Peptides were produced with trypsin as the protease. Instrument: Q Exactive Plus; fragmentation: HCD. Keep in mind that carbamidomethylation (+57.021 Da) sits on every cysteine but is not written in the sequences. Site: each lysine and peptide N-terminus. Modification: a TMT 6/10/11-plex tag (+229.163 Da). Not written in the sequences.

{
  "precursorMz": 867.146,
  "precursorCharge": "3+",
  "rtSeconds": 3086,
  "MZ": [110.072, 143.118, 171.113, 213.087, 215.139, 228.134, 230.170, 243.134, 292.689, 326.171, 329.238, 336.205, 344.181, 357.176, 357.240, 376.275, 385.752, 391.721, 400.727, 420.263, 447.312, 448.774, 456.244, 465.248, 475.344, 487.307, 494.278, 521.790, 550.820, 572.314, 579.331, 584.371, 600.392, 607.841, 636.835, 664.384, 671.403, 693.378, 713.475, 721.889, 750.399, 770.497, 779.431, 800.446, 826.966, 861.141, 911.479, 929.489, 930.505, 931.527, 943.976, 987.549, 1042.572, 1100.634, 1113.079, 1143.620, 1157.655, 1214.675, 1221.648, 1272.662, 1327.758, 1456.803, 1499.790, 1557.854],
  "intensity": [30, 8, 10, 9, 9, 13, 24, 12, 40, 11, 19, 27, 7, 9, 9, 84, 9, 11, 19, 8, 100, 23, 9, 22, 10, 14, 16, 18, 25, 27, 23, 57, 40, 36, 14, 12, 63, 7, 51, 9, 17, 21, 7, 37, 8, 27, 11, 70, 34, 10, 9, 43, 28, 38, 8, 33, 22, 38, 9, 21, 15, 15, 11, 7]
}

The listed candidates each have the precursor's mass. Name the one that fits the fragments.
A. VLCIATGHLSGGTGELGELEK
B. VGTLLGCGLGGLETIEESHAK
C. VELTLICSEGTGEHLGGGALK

It's B: VGTLLGCGLGGLETIEESHAK.

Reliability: 99%
Peaks accounted for:
447.312  y2
376.275  y1
929.489  y6
671.403  y4
584.371  y3
713.475  b5
987.549  b8
292.689  y3^2
600.392  b4
1214.675  b11
1100.634  b9
800.446  y5
1143.620  y8
110.072  imm H
1042.572  y7
336.205  y4^2
861.141  p-18^3
572.314  y8^2
230.170  tag ion
1157.655  b10
465.248  y6^2
1272.662  y9
770.497  b6
400.727  y5^2
329.238  b1
521.790  y7^2
750.399  y12^2
1456.803  b13
1327.758  b12
636.835  y9^2
487.307  b3
228.134  int(GLG)
243.134  int(LE)
326.171  int(LET-18)
1499.790  y12
911.479  y6-18
391.721  y5-18^2
171.113  int(LG)
456.244  y6-18^2
357.176  int(GGLE)
215.139  int(TL)
943.976  y16^2
721.889  y11^2
143.118  int(LG-28)
344.181  int(LET)
693.378  y10^2
1557.854  b14